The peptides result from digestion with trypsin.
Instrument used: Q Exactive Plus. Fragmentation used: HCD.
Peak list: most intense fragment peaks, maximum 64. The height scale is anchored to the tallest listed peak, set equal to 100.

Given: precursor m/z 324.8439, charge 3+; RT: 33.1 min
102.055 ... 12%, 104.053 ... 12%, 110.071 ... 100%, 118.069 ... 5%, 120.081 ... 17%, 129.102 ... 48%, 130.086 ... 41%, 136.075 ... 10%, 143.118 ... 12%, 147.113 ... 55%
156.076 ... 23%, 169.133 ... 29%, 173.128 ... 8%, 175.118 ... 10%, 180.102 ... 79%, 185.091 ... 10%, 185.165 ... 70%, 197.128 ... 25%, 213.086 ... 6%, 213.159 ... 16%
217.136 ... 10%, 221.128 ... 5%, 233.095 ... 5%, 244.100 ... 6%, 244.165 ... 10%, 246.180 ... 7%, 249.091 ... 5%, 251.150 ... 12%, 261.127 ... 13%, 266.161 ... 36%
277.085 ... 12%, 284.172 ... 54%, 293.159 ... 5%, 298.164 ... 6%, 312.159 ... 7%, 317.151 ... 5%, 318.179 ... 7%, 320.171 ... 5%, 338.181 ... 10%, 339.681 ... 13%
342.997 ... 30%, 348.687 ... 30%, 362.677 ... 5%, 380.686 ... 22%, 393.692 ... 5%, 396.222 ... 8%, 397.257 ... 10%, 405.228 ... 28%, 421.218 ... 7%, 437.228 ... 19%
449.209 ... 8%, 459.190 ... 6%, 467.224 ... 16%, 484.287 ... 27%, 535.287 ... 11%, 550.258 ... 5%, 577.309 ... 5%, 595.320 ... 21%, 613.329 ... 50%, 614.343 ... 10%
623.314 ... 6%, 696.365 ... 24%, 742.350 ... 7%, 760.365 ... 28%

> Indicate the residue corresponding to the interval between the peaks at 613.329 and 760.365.
Peak-to-peak difference 147.036; matches methionine (M) with oxidation, residue mass 147.035.

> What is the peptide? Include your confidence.
VLM[Oxidation]ESIHK (0.99)

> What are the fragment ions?
102.055 (E immonium); 104.053 (M immonium); 110.071 (H immonium); 129.102 (y1-H2O); 130.086 (y1-NH3); 147.113 (y1); 185.165 (a2); 213.159 (b2); 249.091 (M[Oxidation]E-CO internal); 251.150 (IH internal); 261.127 (LM[Oxidation] internal); 266.161 (y2-H2O); 277.085 (M[Oxidation]E internal); 284.172 (y2); 298.164 (y5-H2O^2); 320.171 (SIH-H2O internal); 338.181 (SIH internal); 348.687 (y6-CH4SO^2); 380.686 (y6^2); 397.257 (y3); 405.228 (y7-CH4SO^2); 437.228 (y7^2); 467.224 (ESIH internal); 484.287 (y4); 595.320 (y5-H2O); 613.329 (y5); 696.365 (y6-CH4SO); 742.350 (y6-H2O); 760.365 (y6)

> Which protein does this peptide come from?
Ribosomal protein L19 (AXG93_1062s1260, A0A176W4P0), residues 137 to 144.

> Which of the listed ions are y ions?
y1, y2, y3, y4, y5, y6 and y7.

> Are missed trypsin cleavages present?
The peptide contains none.

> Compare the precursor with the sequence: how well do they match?
Calculated m/z: 324.8443; error: -1.2 ppm.